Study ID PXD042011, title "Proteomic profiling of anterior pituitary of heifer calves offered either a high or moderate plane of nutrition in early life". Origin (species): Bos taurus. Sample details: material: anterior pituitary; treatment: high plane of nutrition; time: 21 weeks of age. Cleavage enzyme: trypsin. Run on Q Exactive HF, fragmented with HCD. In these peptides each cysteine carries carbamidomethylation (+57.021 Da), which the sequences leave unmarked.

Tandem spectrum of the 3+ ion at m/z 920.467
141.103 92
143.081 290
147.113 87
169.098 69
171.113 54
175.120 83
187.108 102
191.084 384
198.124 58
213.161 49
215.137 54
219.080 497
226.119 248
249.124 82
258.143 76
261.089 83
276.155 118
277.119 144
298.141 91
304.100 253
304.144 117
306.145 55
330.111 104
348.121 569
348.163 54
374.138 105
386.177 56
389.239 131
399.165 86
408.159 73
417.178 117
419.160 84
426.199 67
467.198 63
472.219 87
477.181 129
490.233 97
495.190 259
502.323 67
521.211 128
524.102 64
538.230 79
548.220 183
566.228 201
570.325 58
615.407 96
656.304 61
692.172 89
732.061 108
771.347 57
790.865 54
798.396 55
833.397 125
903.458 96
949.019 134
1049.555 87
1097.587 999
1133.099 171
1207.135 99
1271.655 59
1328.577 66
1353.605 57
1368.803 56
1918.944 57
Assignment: SMEFAPAEGAGTQDASRPLEVLLLEK
Confidence: 90%
Next best: none in contention
PTMs: none
Formula: C120H195N31O41S
Protein match: Homeobox protein cut-like (CUX1, F1N693)
Location: 374-399
Organism: Bos taurus
Stretches of unproven order: S1-M2, P6-E8, G9-V21
Marked peaks: 141.103 = internal-AP-CO, 147.113 = y1, 169.098 = internal-AP, 191.084 = a2, 213.161 = internal-VL, 219.080 = b2, 249.124 = internal-EF-CO, 258.143 = y2-H2O, 261.089 = internal-ME, 276.155 = y2, 277.119 = internal-EF, 298.141 = internal-PAE, 330.111 = b3-H2O, 348.121 = b3, 389.239 = y3, 408.159 = internal-MEF, 426.199 = internal-PAEGA, 467.198 = a4, 477.181 = b4-H2O, 495.190 = b4, 502.323 = y4, 538.230 = a5, 548.220 = b5-H2O, 566.228 = b5, 615.407 = y5, 949.019 = y18++, 1097.587 = y21++, 1133.099 = y22++